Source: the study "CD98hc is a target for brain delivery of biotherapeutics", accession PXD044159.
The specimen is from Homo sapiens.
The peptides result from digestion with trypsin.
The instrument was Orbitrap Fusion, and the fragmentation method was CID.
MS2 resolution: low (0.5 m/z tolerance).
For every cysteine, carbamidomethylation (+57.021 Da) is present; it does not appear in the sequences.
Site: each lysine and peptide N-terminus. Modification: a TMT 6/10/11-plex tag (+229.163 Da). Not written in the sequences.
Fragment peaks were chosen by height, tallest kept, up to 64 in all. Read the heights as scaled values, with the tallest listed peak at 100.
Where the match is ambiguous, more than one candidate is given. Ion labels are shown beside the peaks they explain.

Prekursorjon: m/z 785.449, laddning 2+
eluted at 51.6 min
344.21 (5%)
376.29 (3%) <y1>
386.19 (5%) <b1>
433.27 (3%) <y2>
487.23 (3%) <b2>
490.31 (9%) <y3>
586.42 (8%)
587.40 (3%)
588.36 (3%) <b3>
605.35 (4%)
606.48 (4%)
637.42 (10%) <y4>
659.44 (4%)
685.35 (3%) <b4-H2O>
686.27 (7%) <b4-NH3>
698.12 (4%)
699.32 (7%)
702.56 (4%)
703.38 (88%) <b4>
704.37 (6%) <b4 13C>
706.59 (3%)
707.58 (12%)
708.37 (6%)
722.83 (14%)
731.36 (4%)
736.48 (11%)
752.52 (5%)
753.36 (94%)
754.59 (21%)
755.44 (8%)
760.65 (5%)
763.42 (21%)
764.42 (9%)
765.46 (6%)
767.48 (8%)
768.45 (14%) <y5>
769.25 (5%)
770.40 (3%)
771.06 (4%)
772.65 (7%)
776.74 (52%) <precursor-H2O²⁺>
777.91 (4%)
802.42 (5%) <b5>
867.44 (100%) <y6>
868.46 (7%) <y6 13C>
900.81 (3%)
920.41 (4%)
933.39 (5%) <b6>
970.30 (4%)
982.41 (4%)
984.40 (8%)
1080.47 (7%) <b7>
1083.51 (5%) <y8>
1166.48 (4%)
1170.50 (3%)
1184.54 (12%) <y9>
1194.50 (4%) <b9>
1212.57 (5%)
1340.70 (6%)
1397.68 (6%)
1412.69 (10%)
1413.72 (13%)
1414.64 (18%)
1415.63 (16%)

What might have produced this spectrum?
RTTDVMFGGK 0.99

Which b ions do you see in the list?
b1, b2, b3, b4, b5, b6, b7 and b9.